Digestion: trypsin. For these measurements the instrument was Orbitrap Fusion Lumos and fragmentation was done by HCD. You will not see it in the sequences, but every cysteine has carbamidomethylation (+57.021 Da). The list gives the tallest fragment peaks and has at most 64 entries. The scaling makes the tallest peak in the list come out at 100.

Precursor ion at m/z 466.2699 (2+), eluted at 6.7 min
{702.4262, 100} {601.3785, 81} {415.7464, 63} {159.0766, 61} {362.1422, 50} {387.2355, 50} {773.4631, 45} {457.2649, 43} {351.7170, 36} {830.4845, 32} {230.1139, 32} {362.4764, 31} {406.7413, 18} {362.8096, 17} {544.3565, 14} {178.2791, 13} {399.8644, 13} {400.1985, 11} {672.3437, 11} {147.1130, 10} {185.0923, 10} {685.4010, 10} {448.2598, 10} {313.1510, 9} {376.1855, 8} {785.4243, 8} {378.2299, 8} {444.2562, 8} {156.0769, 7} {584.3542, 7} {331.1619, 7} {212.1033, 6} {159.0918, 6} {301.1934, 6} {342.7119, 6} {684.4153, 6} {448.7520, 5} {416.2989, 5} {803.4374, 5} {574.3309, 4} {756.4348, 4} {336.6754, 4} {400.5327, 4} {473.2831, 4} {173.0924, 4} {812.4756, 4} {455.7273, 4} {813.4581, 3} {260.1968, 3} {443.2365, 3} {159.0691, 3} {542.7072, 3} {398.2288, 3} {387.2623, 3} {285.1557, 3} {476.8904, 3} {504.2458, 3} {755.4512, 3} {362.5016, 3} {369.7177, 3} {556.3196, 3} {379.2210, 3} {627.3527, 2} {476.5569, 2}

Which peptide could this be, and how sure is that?
TGATGQRLK
Probability: 99%
Alternative assignments: -

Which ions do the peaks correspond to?
147.1130 y1, 159.0766 b2, 173.0924 AT internal, 212.1033 b3-H2O, 230.1139 b3, 260.1968 y2, 301.1934 y5++, 313.1510 b4-H2O, 331.1619 b4, 336.6754 b7++, 342.7119 y6-H2O++, 351.7170 y6++, 378.2299 y7-H2O++, 387.2355 y7++, 406.7413 y8-H2O++, 415.7464 y8++, 416.2989 y3, 443.2365 TGQR internal, 457.2649 p-H2O++, 544.3565 y4, 584.3542 y5-NH3, 601.3785 y5, 672.3437 b7, 684.4153 y6-H2O, 685.4010 y6-NH3, 702.4262 y6, 755.4512 y7-H2O, 756.4348 y7-NH3, 773.4631 y7, 785.4243 b8, 812.4756 y8-H2O, 813.4581 y8-NH3, 830.4845 y8